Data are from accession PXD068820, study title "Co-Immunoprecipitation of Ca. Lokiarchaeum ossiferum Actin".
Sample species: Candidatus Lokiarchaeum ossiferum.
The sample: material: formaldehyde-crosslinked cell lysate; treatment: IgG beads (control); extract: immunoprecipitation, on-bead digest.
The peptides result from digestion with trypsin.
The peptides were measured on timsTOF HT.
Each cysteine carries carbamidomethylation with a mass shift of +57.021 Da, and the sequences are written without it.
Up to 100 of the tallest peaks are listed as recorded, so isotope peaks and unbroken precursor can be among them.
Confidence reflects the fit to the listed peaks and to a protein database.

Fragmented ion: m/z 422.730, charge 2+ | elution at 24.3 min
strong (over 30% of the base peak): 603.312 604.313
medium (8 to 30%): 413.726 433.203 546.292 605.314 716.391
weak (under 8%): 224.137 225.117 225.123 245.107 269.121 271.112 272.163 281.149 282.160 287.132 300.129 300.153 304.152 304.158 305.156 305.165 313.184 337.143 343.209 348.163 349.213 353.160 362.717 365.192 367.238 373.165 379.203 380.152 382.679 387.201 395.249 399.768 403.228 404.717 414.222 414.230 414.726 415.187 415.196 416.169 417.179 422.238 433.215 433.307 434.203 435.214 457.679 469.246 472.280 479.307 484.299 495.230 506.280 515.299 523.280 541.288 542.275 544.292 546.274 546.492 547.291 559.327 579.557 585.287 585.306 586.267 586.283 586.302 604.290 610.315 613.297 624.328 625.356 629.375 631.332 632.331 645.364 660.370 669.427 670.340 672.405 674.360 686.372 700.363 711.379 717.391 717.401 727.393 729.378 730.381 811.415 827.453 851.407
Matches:
#1 QIGLEER 0.99
PTMs: none; Molecular formula: C35H61N11O13; Matched intensity: 68%; From protein: ABC transporter ATP-binding protein (NEF87_000986, A0ABY6HQ73); Species: Candidatus Lokiarchaeum; Neutral mass: 843.445 Da; Order not shown by the fragments: none
Ions assigned: 224.137 b2-18 | 225.123 b2-17 | 287.132 y2-17 | 300.153 internal-GLE | 304.158 y2 | 413.726 parent-18(2+) | 414.222 parent-17(2+) | 414.230 parent-18(2+) 13C | 414.726 parent-17(2+) 13C | 415.196 y3-18 | 416.169 y3-17 | 433.203 y3 | 434.203 y3 13C | 523.280 b5-18 | 541.288 b5 | 546.292 y4 | 547.291 y4 13C | 585.306 y5-18 | 586.283 y5-17 | 603.312 y5 | 604.313 y5 13C | 605.314 y5 13C2 | 670.340 b6 | 716.391 y6 | 717.391 y6 13C | 717.401 y6 13C